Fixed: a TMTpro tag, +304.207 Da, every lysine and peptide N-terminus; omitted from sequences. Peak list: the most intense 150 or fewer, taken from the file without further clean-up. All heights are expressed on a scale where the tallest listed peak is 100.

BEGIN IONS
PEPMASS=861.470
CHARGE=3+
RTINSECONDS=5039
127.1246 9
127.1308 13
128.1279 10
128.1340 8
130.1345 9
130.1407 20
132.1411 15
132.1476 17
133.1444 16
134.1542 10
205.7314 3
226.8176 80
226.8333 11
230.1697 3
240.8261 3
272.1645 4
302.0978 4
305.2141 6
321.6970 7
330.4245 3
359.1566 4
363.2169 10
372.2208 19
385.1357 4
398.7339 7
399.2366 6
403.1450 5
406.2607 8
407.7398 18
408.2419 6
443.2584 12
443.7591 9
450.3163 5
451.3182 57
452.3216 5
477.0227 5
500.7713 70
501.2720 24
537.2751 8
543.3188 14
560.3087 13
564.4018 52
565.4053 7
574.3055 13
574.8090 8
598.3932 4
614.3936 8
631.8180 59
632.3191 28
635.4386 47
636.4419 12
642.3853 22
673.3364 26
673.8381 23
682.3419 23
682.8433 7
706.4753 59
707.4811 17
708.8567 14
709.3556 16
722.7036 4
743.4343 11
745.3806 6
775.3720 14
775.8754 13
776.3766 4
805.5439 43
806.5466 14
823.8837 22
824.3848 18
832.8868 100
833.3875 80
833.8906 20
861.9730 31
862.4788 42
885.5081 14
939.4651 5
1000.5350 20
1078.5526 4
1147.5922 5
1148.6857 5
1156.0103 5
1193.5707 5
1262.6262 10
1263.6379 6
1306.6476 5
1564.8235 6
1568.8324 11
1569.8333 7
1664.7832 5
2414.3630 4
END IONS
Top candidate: THVTAADFDTADDIVAALK
Confidence in the match: very strong
PTMs: only the fixed ones; Chemical formula: C102[13C]14H186N24[15N]4O37; Monoisotopic mass: 2581.3885 Da; Explained intensity: 82%; Backbone bonds with an ion: 18 of 18; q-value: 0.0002; Organism: Bdellovibrio bacteriovorus
Explained peaks: 127.1246 (reporter ion), 127.1308 (reporter ion), 128.1279 (reporter ion), 128.1340 (reporter ion), 130.1345 (reporter ion), 130.1407 (reporter ion), 132.1411 (reporter ion), 132.1476 (reporter ion), 133.1444 (reporter ion), 134.1542 (reporter ion), 272.1645 (b2^2), 302.0978 (int(ADD)), 305.2141 (cleaved tag), 321.6970 (b3^2), 359.1566 (int(TAAD)), 363.2169 (b4-H2O^2), 372.2208 (b4^2), 398.7339 (b5-H2O^2), 399.2366 (b5-H2O^2+i), 403.1450 (int(DTAD)), 406.2607 (b1), 407.7398 (b5^2), 408.2419 (b5^2+i), 443.2584 (b6^2), 443.7591 (b6^2+i), 451.3182 (y1), 452.3216 (y1+i), 500.7713 (b7^2), 501.2720 (b7^2+i), 543.3188 (b2), 564.4018 (y2), 565.4053 (y2+i), 574.3055 (b8^2), 574.8090 (b8^2+i), 614.3936 (a3), 631.8180 (b9^2), 632.3191 (b9^2+i), 635.4386 (y3), 636.4419 (y3+i), 642.3853 (b3), 673.3364 (b10-H2O^2), 673.8381 (b10-H2O^2+i), 682.3419 (b10^2), 682.8433 (b10^2+i), 706.4753 (y4), 707.4811 (y4+i), 708.8567 (b11-H2O^2), 709.3556 (b11-H2O^2+i), 743.4343 (b4), 775.3720 (b12^2), 775.8754 (b12^2+i), 776.3766 (b12^2+2i), 805.5439 (y5), 806.5466 (y5+i), 823.8837 (b13-H2O^2), 824.3848 (b13-H2O^2+i), 832.8868 (b13^2), 833.3875 (b13^2+i), 833.8906 (b13^2+2i), 885.5081 (b6), 1000.5350 (b7), 1147.5922 (b8), 1148.6857 (y8), 1262.6262 (b9), 1263.6379 (b9+i)

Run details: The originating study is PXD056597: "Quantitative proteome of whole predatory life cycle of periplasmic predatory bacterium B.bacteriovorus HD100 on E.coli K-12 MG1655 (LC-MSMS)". The analysed material came from Bdellovibrio bacteriovorus HD100. Experimental condition: strain: HD100 and K-12 MG1655; material: cell pellet; genotype: wild type; medium: Ca/HEPES buffer. Enzymatic digestion was performed using trypsin. Measured on Orbitrap Fusion Lumos.